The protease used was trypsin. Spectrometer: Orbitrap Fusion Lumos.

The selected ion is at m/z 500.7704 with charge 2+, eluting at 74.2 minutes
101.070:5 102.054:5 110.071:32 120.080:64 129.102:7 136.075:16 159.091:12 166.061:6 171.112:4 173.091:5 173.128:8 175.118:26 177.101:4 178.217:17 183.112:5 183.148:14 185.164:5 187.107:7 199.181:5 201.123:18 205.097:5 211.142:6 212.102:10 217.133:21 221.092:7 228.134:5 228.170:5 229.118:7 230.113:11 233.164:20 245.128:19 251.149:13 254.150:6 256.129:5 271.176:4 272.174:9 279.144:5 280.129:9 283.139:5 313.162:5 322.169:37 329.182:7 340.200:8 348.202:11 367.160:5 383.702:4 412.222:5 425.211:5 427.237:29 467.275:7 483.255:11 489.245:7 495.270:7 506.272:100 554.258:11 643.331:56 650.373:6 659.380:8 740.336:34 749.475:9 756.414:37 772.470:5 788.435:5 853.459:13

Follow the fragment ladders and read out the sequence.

The precursor appears at m/z 500.7704 with charge 2+; its neutral mass is 999.526 Da.

y series, read from the C-terminus, starting from water plus a proton (19.018):
y1 175.118: +156.100 = R
y 506.272: +331.154 = a gap (residues unknown)
y 643.331: +137.059 = H
y 756.414: +113.083 = L/I
y 853.459: +97.045 = P
Last y ion to MH+: 147.07 = F

b ions, from the N-terminus, starting at a proton (1.007):
b2 245.128: +244.121 = possibly F + P, or L/I + M (order not shown)
b4 495.270: +250.142 = possibly H + L/I (order not shown)

Partial sequence: FPLH[331.154]R. Leu and Ile weigh the same, so both are written L.

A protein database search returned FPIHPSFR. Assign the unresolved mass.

331.154 Da is PSF, whose residues add up to 331.153.
Peptide mass: 999.529 Da (calculated).

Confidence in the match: 0.99
Peak assignments: 110.071 (immonium H), 120.080 (immonium F), 175.118 (y1), 183.148 (int(PI-CO)), 211.142 (int(PI)), 217.133 (a2), 245.128 (b2), 251.149 (int(IH)), 313.162 (y5-H2O++), 322.169 (y5++), 340.200 (b3-H2O), 348.202 (int(PIH)), 427.237 (y7++), 467.275 (a4), 489.245 (y4-NH3), 495.270 (b4), 506.272 (y4), 643.331 (y5), 756.414 (y6), 853.459 (y7)